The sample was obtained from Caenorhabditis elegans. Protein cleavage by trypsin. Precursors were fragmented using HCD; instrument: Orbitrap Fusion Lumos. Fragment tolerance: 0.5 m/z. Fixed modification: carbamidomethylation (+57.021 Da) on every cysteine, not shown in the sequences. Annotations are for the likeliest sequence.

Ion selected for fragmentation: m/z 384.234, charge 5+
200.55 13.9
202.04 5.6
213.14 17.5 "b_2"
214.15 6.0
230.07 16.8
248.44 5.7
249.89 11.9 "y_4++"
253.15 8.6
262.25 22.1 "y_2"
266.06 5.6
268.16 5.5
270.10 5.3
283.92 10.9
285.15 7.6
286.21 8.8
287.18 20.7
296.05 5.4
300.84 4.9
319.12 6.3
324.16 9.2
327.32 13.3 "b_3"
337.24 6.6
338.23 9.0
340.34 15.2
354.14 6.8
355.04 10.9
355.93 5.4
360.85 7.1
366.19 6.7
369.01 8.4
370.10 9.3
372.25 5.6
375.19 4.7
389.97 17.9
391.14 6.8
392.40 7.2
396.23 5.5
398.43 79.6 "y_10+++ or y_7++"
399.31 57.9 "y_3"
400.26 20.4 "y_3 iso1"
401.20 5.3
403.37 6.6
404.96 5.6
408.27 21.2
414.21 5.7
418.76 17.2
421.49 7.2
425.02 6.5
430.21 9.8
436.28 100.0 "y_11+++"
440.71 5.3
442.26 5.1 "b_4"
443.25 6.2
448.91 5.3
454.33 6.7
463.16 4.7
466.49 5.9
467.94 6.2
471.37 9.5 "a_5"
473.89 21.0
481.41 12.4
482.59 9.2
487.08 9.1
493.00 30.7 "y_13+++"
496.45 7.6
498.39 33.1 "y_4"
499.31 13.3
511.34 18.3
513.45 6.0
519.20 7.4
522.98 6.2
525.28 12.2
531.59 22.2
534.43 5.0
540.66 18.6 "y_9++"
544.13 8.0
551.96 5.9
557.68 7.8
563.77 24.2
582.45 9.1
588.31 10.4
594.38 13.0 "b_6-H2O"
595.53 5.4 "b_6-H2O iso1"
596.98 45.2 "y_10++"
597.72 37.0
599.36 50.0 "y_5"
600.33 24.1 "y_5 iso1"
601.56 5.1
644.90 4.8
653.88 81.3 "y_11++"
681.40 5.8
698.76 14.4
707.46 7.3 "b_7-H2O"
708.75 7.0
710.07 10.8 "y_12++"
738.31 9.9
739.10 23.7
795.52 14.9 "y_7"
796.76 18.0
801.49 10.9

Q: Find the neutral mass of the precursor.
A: 1916.134 Da, found by subtracting 1.00728 from the m/z and multiplying the difference by 5.

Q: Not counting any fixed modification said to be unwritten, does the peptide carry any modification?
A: No reportable modification.

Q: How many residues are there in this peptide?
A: 17 residues.

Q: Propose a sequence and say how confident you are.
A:
1) LVNDGLIIRKPVTVHSR: 99%

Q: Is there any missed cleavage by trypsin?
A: The number of missed sites is 1: after R9.